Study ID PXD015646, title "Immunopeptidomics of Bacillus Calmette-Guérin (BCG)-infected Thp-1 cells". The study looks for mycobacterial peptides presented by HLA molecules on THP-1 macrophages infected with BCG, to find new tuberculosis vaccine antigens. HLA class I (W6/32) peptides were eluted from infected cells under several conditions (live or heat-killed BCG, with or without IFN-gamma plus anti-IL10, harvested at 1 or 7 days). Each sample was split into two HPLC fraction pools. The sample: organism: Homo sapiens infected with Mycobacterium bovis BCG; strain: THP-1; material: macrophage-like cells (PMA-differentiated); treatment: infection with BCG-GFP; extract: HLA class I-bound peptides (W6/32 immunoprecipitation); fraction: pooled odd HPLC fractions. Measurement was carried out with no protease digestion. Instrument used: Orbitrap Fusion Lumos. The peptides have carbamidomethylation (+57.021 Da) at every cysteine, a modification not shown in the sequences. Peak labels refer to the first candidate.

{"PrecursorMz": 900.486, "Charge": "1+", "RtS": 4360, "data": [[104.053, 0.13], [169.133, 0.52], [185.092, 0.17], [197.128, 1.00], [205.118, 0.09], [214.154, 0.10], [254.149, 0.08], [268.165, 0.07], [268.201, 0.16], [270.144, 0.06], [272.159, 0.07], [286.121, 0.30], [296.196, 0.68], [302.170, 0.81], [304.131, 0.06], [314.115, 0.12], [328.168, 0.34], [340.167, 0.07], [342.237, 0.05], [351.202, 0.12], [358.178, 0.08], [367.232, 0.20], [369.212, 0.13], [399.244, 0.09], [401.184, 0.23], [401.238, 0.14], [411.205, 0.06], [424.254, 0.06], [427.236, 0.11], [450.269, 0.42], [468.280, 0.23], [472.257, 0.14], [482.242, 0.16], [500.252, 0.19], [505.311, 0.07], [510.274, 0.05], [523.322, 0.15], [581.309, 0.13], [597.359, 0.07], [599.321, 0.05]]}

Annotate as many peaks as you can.
  302.170 y3
  296.196 PVV internal
  328.168 MPV internal
  401.184 b4
  500.252 b5
  482.242 b5-H2O
  401.238 y4
  472.257 a5
  581.309 b6-H2O
  104.053 imm M
  427.236 MPVV internal
  205.118 y2
  597.359 y6
  304.131 b3
  599.321 b6

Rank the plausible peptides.
- ATMPVVPSV, probability 98%